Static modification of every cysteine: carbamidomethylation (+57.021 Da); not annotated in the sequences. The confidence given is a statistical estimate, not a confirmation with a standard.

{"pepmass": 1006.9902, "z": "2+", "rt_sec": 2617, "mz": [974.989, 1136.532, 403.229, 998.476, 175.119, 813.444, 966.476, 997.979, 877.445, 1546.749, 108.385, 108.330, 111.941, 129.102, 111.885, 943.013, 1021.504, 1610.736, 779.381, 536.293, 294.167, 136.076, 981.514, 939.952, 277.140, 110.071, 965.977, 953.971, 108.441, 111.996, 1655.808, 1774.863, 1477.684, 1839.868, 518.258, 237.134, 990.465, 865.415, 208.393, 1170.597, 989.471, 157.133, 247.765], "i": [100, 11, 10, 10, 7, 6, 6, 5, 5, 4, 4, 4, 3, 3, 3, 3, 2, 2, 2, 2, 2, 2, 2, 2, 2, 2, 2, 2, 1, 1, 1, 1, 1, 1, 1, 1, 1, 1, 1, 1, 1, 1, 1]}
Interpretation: HRLQ(deam)NEIEDLM(ox)VDVER - fairly high
Mods: deamidation on Q4 and oxidation on M11; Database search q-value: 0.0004; Measured neutral mass: 2011.966 Da; Order not shown by the fragments: H1-R2, L3-Q4, N5-E6, I7-E8, L10-V12, V14-E15
Peak identities: immonium H 110.071, y1 175.119, b2-NH3 277.140, b2 294.167, y3 403.229, y4 518.258, b4 536.293, b6 779.381, y7-CH4SO 813.444, y7 877.445, precursor-CH4SO 2+ 974.989, precursor-H2O 2+ 997.979, precursor-NH3 2+ 998.476, b8 1021.504, b9 1136.532, y10-CH4SO 1170.597, y12 1477.684, b13-CH4SO 1546.749, b13 1610.736, y14-CH4SO 1655.808, b15-CH4SO 1774.863

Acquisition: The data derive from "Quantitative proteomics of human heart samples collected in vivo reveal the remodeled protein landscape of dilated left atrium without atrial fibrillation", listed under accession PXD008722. The sample material stems from Homo sapiens. Experimental condition: material: right atrium biopsy; clinical group: mitral valve regurgitation; fraction: 8. Peptides were generated by digestion with trypsin. Tandem mass spectra were obtained on Q Exactive by means of HCD fragmentation.